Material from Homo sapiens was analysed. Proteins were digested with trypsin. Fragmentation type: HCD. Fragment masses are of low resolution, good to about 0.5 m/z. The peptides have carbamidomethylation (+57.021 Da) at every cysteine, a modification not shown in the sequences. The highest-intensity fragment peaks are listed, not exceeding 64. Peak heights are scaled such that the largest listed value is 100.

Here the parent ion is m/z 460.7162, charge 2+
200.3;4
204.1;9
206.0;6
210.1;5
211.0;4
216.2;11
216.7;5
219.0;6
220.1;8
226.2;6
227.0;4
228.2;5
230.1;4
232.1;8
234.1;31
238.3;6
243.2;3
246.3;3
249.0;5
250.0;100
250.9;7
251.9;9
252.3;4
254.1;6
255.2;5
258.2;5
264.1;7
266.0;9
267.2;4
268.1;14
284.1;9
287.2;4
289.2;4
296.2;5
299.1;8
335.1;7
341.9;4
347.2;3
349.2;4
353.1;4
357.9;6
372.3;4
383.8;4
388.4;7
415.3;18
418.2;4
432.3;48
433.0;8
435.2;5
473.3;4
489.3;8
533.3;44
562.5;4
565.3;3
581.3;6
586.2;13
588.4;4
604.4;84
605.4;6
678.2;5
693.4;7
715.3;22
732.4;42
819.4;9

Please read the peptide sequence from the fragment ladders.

Neutral mass 919.418 Da (precursor m/z 460.7162, 2+).

y series, C-terminal end first, starting from the mass of water plus a proton (19.018):
y2 335.1: +316.1 = a mass that would fit C(+57.02) + R
y3 432.3: +97.2 = P
y4 533.3: +101.0 = T
y5 604.4: +71.1 = A
y6 732.4: +128.0 = K/Q
y7 819.4: +87.0 = S
Last y ion to MH+: 101.0 = T

Starting from a proton (1.007), the b series reads from the N-terminus:
b? 489.3: +488.3 = an open gap
b? 586.2: +96.9 = P
Delta (MH+ - H2O - last b): 316.2 = a mass that would fit C(+57.02) + R

These steps get as far as TS(K/Q)ATP(316.1 Da), leaving the gaps open.

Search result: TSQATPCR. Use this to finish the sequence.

316.1 Da is C(+57.02)R, whose residues add up to 316.132.
The whole peptide comes to 919.418 Da, against 919.418 measured.

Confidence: 99%
Assignments: y2 = 335.1; y3 = 432.3; y4 = 533.3; y5 = 604.4; y6 = 732.4; y7 = 819.4; b5 = 489.3; b6 = 586.2; y3-NH3 = 415.3; y6-NH3 = 715.3; b3-H2O = 299.1; a3 = 289.2; y5 13C = 605.4